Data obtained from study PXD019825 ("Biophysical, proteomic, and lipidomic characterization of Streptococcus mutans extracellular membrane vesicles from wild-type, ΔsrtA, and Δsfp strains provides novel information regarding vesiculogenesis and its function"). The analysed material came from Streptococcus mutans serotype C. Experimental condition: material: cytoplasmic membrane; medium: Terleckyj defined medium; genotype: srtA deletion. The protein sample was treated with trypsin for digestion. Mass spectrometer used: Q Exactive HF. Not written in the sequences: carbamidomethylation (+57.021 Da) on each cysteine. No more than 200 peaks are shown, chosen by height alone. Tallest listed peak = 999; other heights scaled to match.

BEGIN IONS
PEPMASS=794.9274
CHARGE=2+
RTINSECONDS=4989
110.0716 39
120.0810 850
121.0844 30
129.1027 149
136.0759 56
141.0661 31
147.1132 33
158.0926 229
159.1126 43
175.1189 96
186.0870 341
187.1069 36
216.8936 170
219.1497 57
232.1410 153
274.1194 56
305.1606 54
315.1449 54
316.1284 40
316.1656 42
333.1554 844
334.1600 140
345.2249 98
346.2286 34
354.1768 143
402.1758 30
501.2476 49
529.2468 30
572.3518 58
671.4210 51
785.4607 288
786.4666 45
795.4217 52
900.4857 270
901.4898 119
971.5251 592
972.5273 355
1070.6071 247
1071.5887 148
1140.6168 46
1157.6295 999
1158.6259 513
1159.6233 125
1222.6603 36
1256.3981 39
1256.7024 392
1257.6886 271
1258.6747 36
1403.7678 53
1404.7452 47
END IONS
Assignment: NAFVSVADNVNIIGR
Posterior probability: 0.99
PTMs: none | Precursor mass error: +2.1 ppm | Matched intensity: 83% | Protein: YitT family protein (IGS65_007275, A0AAX1K184) | Location: 293-307 | Neutral mass: 1587.840 Da | Stretches of unproven order: N1-A2, N11-I12
Peak identities:
y11 1157.6295
imm(F) 120.0810
b3 333.1554
y9 971.5251
y11 isotope 1158.6259
y12 1256.7024
y9 isotope 972.5273
b2 186.0870
y7 785.4607
y8 900.4857
y10 1070.6071
a2 158.0926
y2 232.1410
b3 isotope 334.1600
y11 2nd isotope 1159.6233
y8 isotope 901.4898
y3 345.2249
y1 175.1189
y5 572.3518
a3 305.1606
b3-H2O 315.1449
y13 1403.7678
y6 671.4210
b5-H2O 501.2476
y7 isotope 786.4666
int VS-CO 159.1126
b3-NH3 316.1284
int VS 187.1069
y3 isotope 346.2286
imm(F) isotope 121.0844